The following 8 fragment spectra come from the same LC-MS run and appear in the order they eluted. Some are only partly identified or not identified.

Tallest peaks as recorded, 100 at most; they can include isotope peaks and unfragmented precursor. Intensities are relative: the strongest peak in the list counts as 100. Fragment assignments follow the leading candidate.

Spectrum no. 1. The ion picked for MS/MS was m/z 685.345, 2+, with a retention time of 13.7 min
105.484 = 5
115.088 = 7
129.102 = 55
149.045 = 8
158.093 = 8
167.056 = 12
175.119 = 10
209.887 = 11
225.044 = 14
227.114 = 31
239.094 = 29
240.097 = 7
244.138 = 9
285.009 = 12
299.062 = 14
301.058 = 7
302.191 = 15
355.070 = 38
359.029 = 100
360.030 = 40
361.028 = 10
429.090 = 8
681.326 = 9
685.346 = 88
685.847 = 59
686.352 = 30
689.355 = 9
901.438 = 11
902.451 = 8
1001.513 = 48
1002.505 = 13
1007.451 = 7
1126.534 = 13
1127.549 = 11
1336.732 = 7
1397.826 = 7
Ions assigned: y1 at 175.119, y6 at 689.355, y8 at 901.438, y10 at 1126.534, b2 at 244.138, b6 at 681.326, y1-NH3 at 158.093, b2-NH3 at 227.114
Matches:
  SRPQPDSLEQGR (confidence 90%)
Monoisotopic mass: 1368.6746 Da; Source protein: FAD-binding domain-containing protein (PHATRDRAFT_49644, B7GBB4)

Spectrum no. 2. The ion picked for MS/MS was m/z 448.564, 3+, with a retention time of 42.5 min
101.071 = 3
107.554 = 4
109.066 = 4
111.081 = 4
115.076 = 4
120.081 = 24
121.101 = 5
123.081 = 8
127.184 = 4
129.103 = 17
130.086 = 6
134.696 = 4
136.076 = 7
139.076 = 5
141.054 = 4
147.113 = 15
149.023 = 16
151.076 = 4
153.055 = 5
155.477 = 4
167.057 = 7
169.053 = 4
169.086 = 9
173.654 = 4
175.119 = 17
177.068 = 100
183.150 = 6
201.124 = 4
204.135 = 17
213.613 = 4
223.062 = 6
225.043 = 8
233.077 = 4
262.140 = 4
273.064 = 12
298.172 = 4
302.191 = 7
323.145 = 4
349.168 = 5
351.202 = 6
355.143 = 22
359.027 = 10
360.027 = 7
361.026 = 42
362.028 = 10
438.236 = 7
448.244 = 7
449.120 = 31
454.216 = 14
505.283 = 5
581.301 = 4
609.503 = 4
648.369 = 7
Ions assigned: y1 at 147.113, y2 at 204.135, y3 at 351.202, y4 at 438.236, y6 at 648.369, b3 at 355.143, b4 at 454.216, y1-H2O at 129.103, y1-NH3 at 130.086, imm Q at 101.071, imm F at 120.081
Matches:
  C[Carbamidomethyl]PPVNQPLSFGK (confidence 99%)
Monoisotopic mass: 1342.6704 Da; Source protein: Rieske domain-containing protein (PTTT1_LOCUS2448, A0A8J9X0V7)

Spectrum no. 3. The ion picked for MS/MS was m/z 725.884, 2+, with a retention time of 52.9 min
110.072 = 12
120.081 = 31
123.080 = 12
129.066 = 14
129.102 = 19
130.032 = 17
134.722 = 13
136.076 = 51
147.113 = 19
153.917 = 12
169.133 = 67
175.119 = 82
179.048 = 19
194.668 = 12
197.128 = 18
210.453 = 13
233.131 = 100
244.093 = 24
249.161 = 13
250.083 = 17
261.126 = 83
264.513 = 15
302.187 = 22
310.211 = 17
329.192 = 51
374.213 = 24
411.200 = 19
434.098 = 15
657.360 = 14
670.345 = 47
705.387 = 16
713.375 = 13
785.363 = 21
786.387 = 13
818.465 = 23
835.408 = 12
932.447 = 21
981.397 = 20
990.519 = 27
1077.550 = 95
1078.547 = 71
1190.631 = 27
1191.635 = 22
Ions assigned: y1 at 175.119, y7 at 705.387, y8 at 818.465, y10 at 990.519, y11 at 1077.550, y12 at 1190.631, b2 at 261.126, b3 at 374.213, b2-CH4SO at 197.128, b3-CH4SO at 310.211, a2 at 233.131, y11 isotope at 1078.547, y12 isotope at 1191.635
Matches:
  M[Oxidation]LISGDISSGSIVR (confidence 90%)
Monoisotopic mass: 1449.7497 Da; Source protein: Clp R domain-containing protein (PHATRDRAFT_51134, B7G704)

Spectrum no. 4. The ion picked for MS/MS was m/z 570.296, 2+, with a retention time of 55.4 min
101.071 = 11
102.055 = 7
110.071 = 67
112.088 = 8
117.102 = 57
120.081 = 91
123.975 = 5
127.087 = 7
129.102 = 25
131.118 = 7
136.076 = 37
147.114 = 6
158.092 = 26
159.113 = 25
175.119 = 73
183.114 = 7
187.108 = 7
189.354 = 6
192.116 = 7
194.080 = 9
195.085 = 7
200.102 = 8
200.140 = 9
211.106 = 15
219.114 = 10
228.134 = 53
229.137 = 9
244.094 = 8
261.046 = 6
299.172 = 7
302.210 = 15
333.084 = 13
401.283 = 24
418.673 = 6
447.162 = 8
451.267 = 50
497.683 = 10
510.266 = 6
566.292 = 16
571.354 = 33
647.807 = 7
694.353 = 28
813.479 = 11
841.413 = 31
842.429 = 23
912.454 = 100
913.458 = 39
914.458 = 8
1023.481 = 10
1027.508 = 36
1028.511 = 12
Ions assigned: y1 at 175.119, y3 at 451.267, y4 at 566.292, y5 at 694.353, y6 at 841.413, y7 at 912.454, b2 at 228.134, b3 at 299.172, y1-NH3 at 158.092, y8-NH3 at 1023.481, b2-NH3 at 211.106, a2 at 200.140, internal QA at 200.102, internal AF at 219.114, internal QD at 244.094, imm Q at 101.071, imm R-NH3 at 112.088, imm F at 120.081, imm Y at 136.076, b2 isotope at 229.137, y7 isotope at 913.458, y7 2nd isotope at 914.458
Matches:
  VQAFQDYLR (confidence 99%)
Monoisotopic mass: 1138.5771 Da; Source protein: Phosphoglycerate mutase family protein (PTTT1_LOCUS5570, A0A8J9SES7)

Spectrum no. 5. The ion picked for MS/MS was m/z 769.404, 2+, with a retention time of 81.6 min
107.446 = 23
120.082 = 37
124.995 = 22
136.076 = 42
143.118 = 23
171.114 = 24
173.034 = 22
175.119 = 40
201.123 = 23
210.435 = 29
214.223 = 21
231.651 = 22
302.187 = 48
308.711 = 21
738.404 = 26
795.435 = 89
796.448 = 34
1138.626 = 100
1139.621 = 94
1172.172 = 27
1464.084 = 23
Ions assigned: y1 at 175.119, y7 at 795.435, y10 at 1138.626, b2 at 171.114, a2 at 143.118, imm F at 120.082, y10 isotope at 1139.621
Matches:
  VANDPFVGTLTFTR (confidence 90%)
Monoisotopic mass: 1536.7936 Da; Source protein: Elongation factor G, mitochondrial (PHATRDRAFT_11189, B7FVU7)

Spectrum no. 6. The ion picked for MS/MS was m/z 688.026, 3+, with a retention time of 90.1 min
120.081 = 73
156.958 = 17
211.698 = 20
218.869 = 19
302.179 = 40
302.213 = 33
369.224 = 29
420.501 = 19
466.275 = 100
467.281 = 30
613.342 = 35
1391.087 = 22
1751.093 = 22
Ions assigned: y3 at 369.224, y4 at 466.275, y5 at 613.342, imm F at 120.081, y4 isotope at 467.281
Matches:
  KFEFTPALTEDGIFPPPR (confidence 60%)

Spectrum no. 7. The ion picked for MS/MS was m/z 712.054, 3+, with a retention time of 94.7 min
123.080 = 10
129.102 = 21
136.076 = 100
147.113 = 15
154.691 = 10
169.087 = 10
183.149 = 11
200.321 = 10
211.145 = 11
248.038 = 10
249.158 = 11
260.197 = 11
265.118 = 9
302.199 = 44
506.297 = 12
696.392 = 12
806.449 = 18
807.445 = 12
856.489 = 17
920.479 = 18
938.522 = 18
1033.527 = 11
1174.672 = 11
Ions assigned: y1 at 147.113, y2 at 260.197, y4 at 506.297, y7 at 806.449, y8 at 920.479, b6 at 696.392, b8 at 938.522, y1-H2O at 129.102, y8-CH4SO at 856.489, internal PI-CO at 183.149, internal PI at 211.145, imm Y at 136.076
Matches:
  LDKEPIIEYLNSNVVM[Oxidation]LK (confidence 90%)
Monoisotopic mass: 2133.1391 Da; Source protein: Aconitate hydratase B (PHATRDRAFT_26290, B7FUR4)

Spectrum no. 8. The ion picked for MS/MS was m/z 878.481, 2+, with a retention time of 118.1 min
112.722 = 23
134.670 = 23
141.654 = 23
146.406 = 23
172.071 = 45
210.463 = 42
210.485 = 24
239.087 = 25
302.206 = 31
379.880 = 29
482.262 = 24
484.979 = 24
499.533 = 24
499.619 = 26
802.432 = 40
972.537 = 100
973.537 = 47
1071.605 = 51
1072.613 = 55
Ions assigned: y8 at 802.432, y10 at 972.537, y11 at 1071.605, b2 at 172.071, y10 isotope at 973.537, y11 isotope at 1072.613
Matches:
  GNLEASLVGLGVSVVEGR (confidence 60%)

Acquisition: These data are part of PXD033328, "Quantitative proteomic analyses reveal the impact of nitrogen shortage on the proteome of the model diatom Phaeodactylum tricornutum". Taxonomy: Phaeodactylum tricornutum. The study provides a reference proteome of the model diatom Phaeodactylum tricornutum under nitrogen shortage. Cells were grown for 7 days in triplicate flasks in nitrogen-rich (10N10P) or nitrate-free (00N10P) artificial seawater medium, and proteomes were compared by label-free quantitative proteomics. 20 µg protein stacked in NuPAGE gel, in-gel trypsin digestion, tip-based strong cation exchange into 4 fractions, C18 desalting; nanoLC (Reprosil C18, 140 min gradient) on Q Exactive HF, data-dependent MS/MS. Sample details: strain: Pt1 CCMP2561; material: cells; time: 7 days. The digest was prepared with trypsin. Mass spectrometer: Q Exactive HF. Fragmentation method: HCD.